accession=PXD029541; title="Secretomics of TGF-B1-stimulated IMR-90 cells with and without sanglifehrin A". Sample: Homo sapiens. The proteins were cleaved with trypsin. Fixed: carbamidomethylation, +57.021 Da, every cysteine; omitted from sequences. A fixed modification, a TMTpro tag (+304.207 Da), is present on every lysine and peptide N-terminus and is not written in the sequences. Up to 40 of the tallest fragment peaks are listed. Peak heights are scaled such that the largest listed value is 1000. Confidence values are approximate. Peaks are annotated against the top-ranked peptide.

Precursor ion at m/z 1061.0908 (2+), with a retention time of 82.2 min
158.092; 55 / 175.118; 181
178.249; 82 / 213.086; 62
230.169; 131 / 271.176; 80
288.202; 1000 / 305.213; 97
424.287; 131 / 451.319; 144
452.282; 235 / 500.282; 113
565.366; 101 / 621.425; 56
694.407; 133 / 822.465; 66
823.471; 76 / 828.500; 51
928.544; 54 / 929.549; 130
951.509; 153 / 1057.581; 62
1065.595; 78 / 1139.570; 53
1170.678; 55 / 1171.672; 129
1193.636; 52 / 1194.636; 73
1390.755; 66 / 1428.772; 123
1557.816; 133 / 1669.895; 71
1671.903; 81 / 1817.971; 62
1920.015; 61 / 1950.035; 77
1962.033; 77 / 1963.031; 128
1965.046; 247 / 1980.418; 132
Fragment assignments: 158.092 [y1-NH3] | 175.118 [y1] | 213.086 [PD internal] | 271.176 [y2-NH3] | 288.202 [y2] | 305.213 [intact tag] | 424.287 [a1] | 452.282 [b1] | 500.282 [y4] | 565.366 [b2] | 694.407 [b3] | 822.465 [b4] | 928.544 [y8] | 951.509 [b5] | 1057.581 [y9] | 1170.678 [y10] | 1193.636 [b7] | 1194.636 [b7 M+1] | 1669.895 [y14]
Putative IDs:
1. FLEQELETITIPDLR	very high, 99%
Mods: only the fixed ones
Elemental formula: C90[13C]7H158N20[15N]2O30
Mass error: -0.9 ppm
Bonds covered: 10 of 14
Protein match: Phospholipid transfer protein (PLTP, P55058)
Measured neutral mass: 2120.167 Da
Order taken from the database: T8-I11, P12-D13